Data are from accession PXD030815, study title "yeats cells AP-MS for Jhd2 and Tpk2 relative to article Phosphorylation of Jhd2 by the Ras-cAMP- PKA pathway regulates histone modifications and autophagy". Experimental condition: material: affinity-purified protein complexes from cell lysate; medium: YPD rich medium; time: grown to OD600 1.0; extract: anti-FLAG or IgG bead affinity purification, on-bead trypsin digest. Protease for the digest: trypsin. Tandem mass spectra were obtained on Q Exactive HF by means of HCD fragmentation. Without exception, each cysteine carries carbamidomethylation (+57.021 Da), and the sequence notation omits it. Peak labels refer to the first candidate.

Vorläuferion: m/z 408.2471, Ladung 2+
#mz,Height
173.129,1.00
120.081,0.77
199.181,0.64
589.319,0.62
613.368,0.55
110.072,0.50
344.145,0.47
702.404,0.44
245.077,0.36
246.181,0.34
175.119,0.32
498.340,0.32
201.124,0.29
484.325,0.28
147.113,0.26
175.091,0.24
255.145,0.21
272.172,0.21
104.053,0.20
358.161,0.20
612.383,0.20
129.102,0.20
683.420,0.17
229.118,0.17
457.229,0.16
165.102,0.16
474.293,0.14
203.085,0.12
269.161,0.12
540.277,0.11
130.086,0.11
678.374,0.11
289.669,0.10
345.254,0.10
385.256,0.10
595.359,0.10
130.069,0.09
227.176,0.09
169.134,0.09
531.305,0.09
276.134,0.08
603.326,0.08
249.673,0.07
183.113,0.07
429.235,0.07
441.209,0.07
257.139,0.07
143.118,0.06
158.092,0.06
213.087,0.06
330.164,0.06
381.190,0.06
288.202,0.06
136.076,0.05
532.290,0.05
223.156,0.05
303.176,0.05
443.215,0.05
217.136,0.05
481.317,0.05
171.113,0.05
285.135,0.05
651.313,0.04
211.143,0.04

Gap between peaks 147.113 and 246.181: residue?
The gap equals 99.068 and corresponds to valine (V), which has a residue mass of 99.068.

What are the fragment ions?
147.113	y1
246.181	y2
474.293	y4
589.319	y5
702.404	y6
227.176	b2
129.102	y1-H2O
130.086	y1-NH3
199.181	a2
344.145	int. DEV
358.161	int. LDE
443.215	int. DEVV
457.229	int. LDEV

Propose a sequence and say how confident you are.
LLDEVVK
Conf.: 99%